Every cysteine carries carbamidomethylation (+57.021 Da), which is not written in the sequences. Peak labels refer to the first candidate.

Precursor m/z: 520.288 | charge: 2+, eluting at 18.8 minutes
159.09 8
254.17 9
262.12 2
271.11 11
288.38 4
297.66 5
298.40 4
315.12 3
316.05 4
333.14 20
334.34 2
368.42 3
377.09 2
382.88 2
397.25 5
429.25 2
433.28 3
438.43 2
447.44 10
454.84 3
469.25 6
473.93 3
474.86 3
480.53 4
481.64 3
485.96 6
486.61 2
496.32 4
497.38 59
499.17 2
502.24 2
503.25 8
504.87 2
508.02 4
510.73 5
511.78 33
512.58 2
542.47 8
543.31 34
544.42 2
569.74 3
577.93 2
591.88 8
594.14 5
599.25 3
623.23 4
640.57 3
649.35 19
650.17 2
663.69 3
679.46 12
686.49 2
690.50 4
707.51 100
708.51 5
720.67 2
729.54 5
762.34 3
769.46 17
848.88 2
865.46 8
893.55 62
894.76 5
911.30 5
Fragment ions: [(333.14, "y2"), (543.31, "y4"), (769.46, "y6"), (271.11, "b2"), (497.38, "b4"), (707.51, "b6"), (893.55, "b7"), (447.44, "b7++"), (315.12, "y2-H2O"), (429.25, "y3-NH3"), (254.17, "b2-NH3"), (690.50, "b6-NH3"), (679.46, "a6"), (865.46, "a7"), (159.09, "immonium W"), (544.42, "y4 isotope"), (708.51, "b6 isotope")]
ID: NRPEPLWK, very strong
Molecular formula: C48H74N14O12
Share of listed intensity explained: 63%
Taxon: Acetobacterium wieringae
Observed mass: 1038.561 Da
Residues whose order the peaks leave open: N1-R2, P3-E4, P5-L6

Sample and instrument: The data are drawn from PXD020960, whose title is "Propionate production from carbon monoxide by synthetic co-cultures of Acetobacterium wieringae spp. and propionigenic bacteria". Species in the dataset: Acetobacterium wieringae and Anaerotignum neopropionicum DSM 3847. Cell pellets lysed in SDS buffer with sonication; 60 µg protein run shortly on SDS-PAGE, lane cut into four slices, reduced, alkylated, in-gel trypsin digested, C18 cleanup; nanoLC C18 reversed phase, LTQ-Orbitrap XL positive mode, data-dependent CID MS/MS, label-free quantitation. The sample: strain: Acetobacterium wieringae strain JM + Anaerotignum neopropionicum DSM 3847; material: cell pellet; treatment: carbon monoxide with 20 mM acetate; medium: basal medium with 1 mM formate, 0.1 g/L yeast extract, 20 mM acetate, CO/N2/CO2 (50:30:20) headspace; time: day 4; extract: SDS lysate, in-gel trypsin digest; fraction: gel slice 1. The proteins had been digested by trypsin. MS2 fragmentation method: CID. The fragment scans are low resolution (about ±0.5 m/z).